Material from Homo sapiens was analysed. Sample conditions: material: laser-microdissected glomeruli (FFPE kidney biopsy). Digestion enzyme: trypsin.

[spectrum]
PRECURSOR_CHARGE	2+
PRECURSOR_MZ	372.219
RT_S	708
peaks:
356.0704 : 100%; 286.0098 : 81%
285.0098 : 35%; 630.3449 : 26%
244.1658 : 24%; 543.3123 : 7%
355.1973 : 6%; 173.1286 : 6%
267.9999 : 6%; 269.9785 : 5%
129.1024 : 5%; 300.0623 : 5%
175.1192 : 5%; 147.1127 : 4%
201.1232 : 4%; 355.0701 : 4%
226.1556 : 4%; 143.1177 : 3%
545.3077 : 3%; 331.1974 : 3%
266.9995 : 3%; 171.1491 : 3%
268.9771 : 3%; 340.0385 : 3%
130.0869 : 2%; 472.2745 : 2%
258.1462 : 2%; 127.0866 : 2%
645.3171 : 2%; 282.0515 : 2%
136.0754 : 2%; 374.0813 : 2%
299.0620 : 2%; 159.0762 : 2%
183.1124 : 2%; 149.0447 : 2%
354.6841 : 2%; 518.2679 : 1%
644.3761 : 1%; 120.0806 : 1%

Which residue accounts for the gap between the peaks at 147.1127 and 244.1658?
Here the gap is 97.0531, a match for proline (P) with its residue mass of 97.0528.

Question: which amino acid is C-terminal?
Lysine, symbol K.

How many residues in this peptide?
Peptide length = 7 residues.

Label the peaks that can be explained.
y1+ (147.1127) | y2+ (244.1658) | y4+ (472.2745) | y5+ (543.3123) | y6+ (630.3449) | b2+ (201.1232) | y1-H2O+ (129.1024) | y1-NH3+ (130.0869) | y2-H2O+ (226.1556) | y3-H2O+ (355.1973) | b2-H2O+ (183.1124) | a2+ (173.1286) | int(SAV) (258.1462)

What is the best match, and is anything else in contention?
ISAVEPK
Probability correct: 99%